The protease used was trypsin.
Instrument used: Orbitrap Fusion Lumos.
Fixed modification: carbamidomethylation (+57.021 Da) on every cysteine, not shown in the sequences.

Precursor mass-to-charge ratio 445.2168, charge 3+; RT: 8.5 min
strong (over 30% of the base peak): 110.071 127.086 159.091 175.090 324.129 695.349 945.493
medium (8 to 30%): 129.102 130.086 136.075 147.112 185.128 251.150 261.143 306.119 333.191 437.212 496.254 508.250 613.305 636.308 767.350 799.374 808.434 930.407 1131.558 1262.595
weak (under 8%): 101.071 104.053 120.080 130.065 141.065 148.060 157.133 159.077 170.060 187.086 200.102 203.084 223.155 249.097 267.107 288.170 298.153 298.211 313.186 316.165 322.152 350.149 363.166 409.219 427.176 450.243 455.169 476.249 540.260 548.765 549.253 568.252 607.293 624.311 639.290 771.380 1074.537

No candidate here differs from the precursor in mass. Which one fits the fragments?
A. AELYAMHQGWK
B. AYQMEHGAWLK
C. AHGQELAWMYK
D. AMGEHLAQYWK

The answer is D.

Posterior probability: 0.99
Peak labels: y1+ (147.112), y2+ (333.191), y3+ (496.254), y4+ (624.311), y5+ (695.349), y6+ (808.434), y7+ (945.493), y8+ (1074.537), y9+ (1131.558), y10+ (1262.595), b2+ (203.084), b6+ (639.290), y1-H2O+ (129.102), y1-NH3+ (130.086), y2-NH3+ (316.165), a2+ (175.090), LA-CO internal (157.133), LA internal (185.128), AQ internal (200.102), HL-CO internal (223.155), EH-H2O internal (249.097), HL internal (251.150), EH internal (267.107), GEH-H2O internal (306.119), LAQ internal (313.186), YW-CO internal (322.152), GEH internal (324.129), YW internal (350.149), AQY internal (363.166), GEHL internal (437.212), HLAQ internal (450.243), MGEH internal (455.169), LAQY internal (476.249), imm(Q) (101.071), imm(M) (104.053), imm(H) (110.071), imm(Y) (136.075), imm(W) (159.091)